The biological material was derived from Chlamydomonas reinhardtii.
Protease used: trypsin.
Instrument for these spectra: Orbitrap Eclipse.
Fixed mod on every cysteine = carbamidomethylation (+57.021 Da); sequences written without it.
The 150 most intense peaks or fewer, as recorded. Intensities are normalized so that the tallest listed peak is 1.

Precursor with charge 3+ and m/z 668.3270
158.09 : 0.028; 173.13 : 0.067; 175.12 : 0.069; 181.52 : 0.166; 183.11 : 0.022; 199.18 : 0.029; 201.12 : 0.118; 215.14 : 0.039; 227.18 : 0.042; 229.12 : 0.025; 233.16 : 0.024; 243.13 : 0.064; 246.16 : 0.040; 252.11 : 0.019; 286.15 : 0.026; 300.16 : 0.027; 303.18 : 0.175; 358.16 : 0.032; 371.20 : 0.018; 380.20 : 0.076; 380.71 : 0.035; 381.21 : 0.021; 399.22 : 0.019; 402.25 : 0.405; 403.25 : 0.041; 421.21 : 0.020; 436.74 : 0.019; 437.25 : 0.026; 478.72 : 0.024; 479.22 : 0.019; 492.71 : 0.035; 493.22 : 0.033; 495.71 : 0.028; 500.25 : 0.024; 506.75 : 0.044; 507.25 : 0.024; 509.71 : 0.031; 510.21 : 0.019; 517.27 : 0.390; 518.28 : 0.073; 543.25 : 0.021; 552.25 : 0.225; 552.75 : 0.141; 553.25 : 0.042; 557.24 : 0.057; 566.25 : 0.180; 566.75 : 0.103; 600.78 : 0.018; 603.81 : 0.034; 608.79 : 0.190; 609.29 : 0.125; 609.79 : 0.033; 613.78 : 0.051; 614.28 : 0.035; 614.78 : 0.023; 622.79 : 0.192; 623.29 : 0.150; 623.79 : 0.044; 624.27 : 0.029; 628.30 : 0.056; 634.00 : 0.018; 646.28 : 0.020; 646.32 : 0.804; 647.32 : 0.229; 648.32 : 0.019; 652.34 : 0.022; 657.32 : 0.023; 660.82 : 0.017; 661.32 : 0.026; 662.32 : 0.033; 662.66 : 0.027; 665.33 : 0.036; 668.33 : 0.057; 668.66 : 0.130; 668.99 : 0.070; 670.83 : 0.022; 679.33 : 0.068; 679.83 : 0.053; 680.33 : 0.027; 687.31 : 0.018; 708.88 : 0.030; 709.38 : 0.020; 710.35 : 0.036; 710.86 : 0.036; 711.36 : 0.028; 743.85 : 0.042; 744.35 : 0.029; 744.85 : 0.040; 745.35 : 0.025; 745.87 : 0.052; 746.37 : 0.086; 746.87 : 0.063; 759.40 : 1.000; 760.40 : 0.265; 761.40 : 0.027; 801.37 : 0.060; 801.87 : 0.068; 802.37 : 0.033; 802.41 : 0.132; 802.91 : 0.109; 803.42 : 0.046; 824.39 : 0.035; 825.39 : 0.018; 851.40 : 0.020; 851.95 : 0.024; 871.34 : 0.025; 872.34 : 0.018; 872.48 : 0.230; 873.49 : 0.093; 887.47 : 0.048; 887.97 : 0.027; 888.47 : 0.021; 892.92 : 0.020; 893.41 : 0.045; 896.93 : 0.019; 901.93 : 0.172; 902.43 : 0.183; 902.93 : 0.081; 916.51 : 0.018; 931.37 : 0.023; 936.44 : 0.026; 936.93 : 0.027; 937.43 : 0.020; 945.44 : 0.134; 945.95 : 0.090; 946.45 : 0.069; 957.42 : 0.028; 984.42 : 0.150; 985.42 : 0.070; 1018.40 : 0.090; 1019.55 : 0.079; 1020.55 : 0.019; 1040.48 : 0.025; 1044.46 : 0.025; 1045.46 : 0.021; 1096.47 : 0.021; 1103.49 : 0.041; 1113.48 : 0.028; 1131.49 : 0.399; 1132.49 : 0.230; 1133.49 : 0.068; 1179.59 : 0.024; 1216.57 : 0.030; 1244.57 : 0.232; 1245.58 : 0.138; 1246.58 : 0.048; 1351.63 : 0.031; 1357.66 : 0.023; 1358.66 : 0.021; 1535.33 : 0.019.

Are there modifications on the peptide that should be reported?
No, there is none to report.

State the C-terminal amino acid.
The residue is arginine (R).

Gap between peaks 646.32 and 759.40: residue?
A difference of 113.08 is observed; it matches leucine or isoleucine (L/I), residue mass 113.08.

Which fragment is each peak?
158.09 [y1-NH3], 173.13 [a2], 175.12 [y1], 183.11 [b2-H2O], 199.18 [LL-CO internal], 201.12 [b2], 215.14 [LE-CO internal], 227.18 [LL internal], 243.13 [LE internal], 246.16 [y2], 252.11 [NH internal], 286.15 [y3-NH3], 303.18 [y3], 358.16 [LED internal], 371.20 [y7-H2O(2+)], 380.20 [y7(2+)], 380.71 [y7(2+) isotope], 402.25 [y4], 403.25 [y4 isotope], 436.74 [y8(2+)], 492.71 [b9(2+)], 493.22 [b9(2+) isotope], 500.25 [y5-NH3], 517.27 [y5], 518.28 [y5 isotope], 557.24 [b10-H2O(2+)], 566.25 [b10(2+)], 566.75 [b10(2+) isotope], 613.78 [b11-H2O(2+)], 614.28 [b11-H2O(2+) isotope], 614.78 [b11-H2O(2+) 2nd isotope], 622.79 [b11(2+)], 623.29 [b11(2+) isotope], 623.79 [b11(2+) 2nd isotope], 628.30 [y6-H2O], 646.32 [y6], 647.32 [y6 isotope], 648.32 [y6 2nd isotope], 652.34 [b6], 662.32 [parent-H2O(3+)], 662.66 [parent-H2O(3+) isotope], 668.33 [parent(3+)], 668.66 [parent(3+) isotope], 668.99 [parent(3+) 2nd isotope], 679.33 [b12(2+)], 679.83 [b12(2+) isotope], 680.33 [b12(2+) 2nd isotope], 743.85 [b13(2+)], 744.35 [b13(2+) isotope], 744.85 [b13(2+) 2nd isotope], 745.35 [b13(2+) 3rd isotope], 759.40 [y7], 760.40 [y7 isotope], 761.40 [y7 2nd isotope], 801.37 [b14(2+)], 801.87 [y14(2+)], 802.37 [y14(2+) isotope], 824.39 [b8], 825.39 [b8 isotope], 872.48 [y8], 873.49 [y8 isotope], 892.92 [y16-H2O(2+)], 893.41 [y16-NH3(2+)], 901.93 [y16(2+)], 902.43 [y16(2+) isotope], 902.93 [y16(2+) 2nd isotope], 936.44 [y17-H2O(2+)], 936.93 [y17-H2O(2+) isotope], 937.43 [y17-H2O(2+) 2nd isotope], 945.44 [y17(2+)], 945.95 [y17(2+) isotope], 946.45 [y17(2+) 2nd isotope], 984.42 [b9], 985.42 [b9 isotope], 1019.55 [y9], 1020.55 [y9 isotope], 1103.49 [a10], 1113.48 [b10-H2O], 1131.49 [b10], 1132.49 [b10 isotope], 1133.49 [b10 2nd isotope], 1179.59 [y10], 1216.57 [a11], 1244.57 [b11], 1245.58 [b11 isotope], 1246.58 [b11 2nd isotope], 1351.63 [y12], 1357.66 [b12], 1358.66 [b12 isotope]

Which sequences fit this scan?
1. LSSLNHGDCFLLEDVGAR: secure

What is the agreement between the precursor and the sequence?
The calculated m/z is 668.3266, so the error is +0.7 ppm.

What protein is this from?
Gelsolin-like domain-containing protein (CHLRE_12g555550v5, A0A2K3D5U6), residues 155 to 172.

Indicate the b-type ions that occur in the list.
b2, b6, b8, b9, b10, b11, b12, b13 and b14.